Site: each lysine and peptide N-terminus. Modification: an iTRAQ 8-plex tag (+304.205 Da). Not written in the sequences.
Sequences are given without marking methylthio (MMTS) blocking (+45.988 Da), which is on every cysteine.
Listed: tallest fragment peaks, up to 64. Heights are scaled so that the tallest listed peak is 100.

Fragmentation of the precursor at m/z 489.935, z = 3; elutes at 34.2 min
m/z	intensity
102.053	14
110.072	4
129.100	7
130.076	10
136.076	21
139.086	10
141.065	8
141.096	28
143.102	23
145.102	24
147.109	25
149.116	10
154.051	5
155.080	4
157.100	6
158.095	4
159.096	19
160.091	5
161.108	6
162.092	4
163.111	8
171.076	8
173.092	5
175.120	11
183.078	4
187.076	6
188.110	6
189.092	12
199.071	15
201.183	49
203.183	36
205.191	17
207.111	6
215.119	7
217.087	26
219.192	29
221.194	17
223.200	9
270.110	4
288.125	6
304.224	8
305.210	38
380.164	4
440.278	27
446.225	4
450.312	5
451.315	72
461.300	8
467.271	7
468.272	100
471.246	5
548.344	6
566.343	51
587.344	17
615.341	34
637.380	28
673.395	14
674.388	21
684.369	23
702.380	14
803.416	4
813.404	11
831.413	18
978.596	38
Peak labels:
- y1+, 451.315
- y2+, 566.343
- y3+, 637.380
- b1+, 468.272
- b2+, 615.341
- b3+, 702.380
- b4+, 831.413
- b3-H2O+, 684.369
- b4-H2O+, 813.404
- a1+, 440.278
- a2+, 587.344
- a4+, 803.416
- imm(E), 102.053
- imm(Y), 136.076
- whole tag, 305.210
Top candidate: YFSEADK
Reliability: confident, 99%
Chemical formula: C53[13C]14H102N14[15N]2O20
Backbone bonds with an ion: 6 of 6
From protein: Inosine-5'-monophosphate dehydrogenase 2 (IMPDH2, P12268)
Observed mass: 1466.783 Da
Residues the ladder does not order: none

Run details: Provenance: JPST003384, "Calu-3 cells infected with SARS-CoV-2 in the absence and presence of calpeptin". Source organism: Homo sapiens. The study examines how the proteome of the human lung adenocarcinoma cell line Calu-3 changes on SARS-CoV-2 infection. Infection was done with and without calpeptin, a cysteine protease inhibitor that acts on the viral protease Mpro and on host cathepsin L and calpain. Each sample was fractionated, apparently by cation exchange, and the fractions were analysed by LC-MS/MS. Recorded for this sample: strain: Calu-3; material: cells. Enzyme used for proteolysis: trypsin. The measurements were made on TripleTOF 5600.